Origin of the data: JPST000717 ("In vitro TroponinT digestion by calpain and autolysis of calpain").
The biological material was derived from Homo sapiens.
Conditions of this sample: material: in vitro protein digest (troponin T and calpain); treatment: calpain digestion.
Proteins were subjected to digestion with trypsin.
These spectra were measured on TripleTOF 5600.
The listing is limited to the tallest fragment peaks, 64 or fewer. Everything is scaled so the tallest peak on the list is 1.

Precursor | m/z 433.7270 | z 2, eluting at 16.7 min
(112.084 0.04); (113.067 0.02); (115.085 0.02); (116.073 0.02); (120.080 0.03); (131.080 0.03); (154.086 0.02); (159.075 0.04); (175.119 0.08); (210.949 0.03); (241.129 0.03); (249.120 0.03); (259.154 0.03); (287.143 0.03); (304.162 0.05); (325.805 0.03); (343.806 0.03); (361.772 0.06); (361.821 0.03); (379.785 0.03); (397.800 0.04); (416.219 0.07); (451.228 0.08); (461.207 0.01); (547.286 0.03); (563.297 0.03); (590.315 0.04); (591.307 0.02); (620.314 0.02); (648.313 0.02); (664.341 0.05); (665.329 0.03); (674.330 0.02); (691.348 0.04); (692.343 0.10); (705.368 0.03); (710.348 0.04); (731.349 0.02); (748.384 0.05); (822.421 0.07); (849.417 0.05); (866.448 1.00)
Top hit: TGTRFER (80%)
Peaks accounted for: imm F = 120.080, a2 = 131.080, b2 = 159.075, y1 = 175.119, y2 = 304.162, b4 = 416.219, y3 = 451.228, b5 = 563.297, y4-17 = 590.315, a6 = 664.341, b6-18 = 674.330, y5-17 = 691.348, b6 = 692.343, y6-17 = 748.384, precursor = 866.448